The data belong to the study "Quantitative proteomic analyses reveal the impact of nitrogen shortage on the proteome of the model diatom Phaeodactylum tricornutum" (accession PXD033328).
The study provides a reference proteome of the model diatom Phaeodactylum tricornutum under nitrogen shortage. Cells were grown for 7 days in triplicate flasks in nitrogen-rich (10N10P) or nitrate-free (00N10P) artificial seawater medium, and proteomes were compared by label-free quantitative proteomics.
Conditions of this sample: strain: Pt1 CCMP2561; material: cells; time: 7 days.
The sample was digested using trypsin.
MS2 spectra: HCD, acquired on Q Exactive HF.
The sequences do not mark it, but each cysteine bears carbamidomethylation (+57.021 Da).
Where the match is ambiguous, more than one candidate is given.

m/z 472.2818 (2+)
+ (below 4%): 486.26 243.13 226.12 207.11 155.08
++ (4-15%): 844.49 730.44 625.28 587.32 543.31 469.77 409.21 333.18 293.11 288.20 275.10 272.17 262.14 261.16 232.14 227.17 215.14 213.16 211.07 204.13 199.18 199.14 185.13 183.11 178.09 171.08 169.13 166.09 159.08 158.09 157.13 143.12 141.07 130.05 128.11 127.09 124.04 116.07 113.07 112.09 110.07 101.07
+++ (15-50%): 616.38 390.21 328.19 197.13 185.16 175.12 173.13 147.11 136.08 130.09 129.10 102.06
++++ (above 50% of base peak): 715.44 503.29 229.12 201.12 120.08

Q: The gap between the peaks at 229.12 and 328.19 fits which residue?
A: It works out to 99.07, which fits valine (V) (residue mass 99.07).

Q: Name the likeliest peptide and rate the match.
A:
#1 VEVILGTGR, 99%

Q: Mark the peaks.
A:
b2: 229.12
a2: 201.12
y5: 503.29
y7: 715.44
y6: 616.38
y4: 390.21
y1: 175.12
Imm-E: 102.06
internal-VI-CO: 185.16
b3: 328.19
internal-IL: 227.17
y1-NH3: 158.09
internal-IL-CO: 199.18
y8: 844.49
internal-VI: 213.16
y2: 232.14
internal-GT: 159.08
internal-GT-H2O: 141.07
y3: 333.18
Imm-R-NH3: 112.09
y5-NH3: 486.26

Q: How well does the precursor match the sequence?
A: The theoretical m/z is 472.2822, which gives an error of -0.8 ppm.

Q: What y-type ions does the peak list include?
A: y1, y2, y3, y4, y5, y6, y7 and y8.